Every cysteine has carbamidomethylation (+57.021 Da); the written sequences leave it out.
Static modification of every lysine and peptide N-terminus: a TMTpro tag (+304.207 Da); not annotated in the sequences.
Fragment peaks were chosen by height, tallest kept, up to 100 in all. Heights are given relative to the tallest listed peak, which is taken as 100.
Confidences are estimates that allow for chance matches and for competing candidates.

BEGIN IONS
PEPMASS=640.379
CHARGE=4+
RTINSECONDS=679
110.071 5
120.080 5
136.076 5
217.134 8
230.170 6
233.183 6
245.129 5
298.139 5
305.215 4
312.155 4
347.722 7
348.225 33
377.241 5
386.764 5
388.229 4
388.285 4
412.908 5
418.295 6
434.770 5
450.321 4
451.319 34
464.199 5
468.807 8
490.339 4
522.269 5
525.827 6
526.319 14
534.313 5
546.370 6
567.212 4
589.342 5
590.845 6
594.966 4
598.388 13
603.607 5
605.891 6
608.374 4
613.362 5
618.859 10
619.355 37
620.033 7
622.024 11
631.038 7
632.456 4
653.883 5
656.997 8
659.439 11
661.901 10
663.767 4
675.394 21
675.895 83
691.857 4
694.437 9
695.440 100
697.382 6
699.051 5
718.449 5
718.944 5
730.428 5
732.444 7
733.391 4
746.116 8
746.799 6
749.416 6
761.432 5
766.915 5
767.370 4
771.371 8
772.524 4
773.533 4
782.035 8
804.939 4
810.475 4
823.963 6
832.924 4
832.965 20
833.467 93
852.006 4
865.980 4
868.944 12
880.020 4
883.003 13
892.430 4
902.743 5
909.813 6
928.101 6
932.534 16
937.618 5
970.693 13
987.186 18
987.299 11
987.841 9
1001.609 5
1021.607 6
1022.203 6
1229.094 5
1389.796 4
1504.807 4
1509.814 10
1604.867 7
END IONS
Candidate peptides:
  KAQDEGLLSDVVPFK: 99%
Modifications: only the fixed ones
Formula: C98[13C]21H195N21[15N]6O33
Calculated mass: 2557.4937 Da
Bonds covered: 11 of 14
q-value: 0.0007
Order not fixed by the main ion series: K1-Q3, S9-D10
Assignments: 695.440 [y(3)], 833.467 [b(10)²⁺], 675.895 [b(7)²⁺], 619.355 [b(6)²⁺], 451.319 [y(1)], 348.225 [y(3)²⁺], 932.534 [b(12)²⁺], 526.319 [b(4)²⁺], 598.388 [y(2)], 883.003 [b(11)²⁺], 468.807 [b(3)²⁺], 217.134 [PF-CO internal], 1604.867 [y(12)-H2O], 732.444 [b(8)²⁺], 590.845 [b(5)²⁺], 120.080 [imm F], 245.129 [PF internal], 305.215 [whole tag]

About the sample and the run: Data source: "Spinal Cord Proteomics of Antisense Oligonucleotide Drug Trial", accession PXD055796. This one is from Homo sapiens. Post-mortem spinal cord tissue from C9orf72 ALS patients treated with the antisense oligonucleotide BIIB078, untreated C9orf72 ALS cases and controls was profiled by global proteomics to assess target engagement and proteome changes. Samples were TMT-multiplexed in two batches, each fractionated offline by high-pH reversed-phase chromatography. The sample: run type: fraction series; material: spinal cord tissue; extract: high-pH reversed-phase peptide fraction; fraction: 06. Peptides were produced with trypsin as the protease. The instrument in this experiment was Orbitrap Astral; ions were fragmented by HCD.